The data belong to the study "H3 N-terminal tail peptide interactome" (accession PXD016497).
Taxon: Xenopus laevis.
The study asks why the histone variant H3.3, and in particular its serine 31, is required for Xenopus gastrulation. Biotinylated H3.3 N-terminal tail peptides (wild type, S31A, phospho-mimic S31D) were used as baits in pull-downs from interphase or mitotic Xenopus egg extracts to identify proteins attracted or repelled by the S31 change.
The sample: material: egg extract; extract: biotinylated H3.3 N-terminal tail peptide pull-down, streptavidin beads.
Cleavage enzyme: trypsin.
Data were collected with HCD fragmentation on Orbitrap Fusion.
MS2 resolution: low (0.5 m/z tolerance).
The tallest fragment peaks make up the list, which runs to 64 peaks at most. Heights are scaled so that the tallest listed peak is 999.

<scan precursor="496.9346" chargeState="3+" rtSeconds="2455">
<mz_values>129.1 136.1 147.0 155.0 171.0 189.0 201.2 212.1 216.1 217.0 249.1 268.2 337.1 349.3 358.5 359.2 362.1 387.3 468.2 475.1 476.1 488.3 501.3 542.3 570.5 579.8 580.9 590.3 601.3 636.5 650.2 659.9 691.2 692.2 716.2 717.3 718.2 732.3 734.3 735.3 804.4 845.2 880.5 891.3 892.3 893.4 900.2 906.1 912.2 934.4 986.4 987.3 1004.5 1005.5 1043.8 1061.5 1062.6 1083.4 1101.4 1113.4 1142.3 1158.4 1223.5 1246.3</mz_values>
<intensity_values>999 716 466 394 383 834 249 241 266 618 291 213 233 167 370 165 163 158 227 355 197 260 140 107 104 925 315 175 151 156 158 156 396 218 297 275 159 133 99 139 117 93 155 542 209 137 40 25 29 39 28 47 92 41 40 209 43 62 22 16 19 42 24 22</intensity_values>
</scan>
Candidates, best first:
1) SENPGISITDLSKK: 99%
Modifications: none
Calculated mass: 1487.7831 Da
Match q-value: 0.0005
Measured neutral mass: 1487.782 Da
Peak labels: 147.0 y1, 362.1 y3, 475.1 y4, 590.3 y5, 691.2 y6, 804.4 y7, 891.3 y8, 1004.5 y9, 1061.5 y10, 1158.4 y11, 579.8 y11^2, 636.5 y12^2, 217.0 b2, 987.3 y9-17, 189.0 a2, 692.2 y6 iso1, 892.3 y8 iso1, 1005.5 y9 iso1, 1062.6 y10 iso1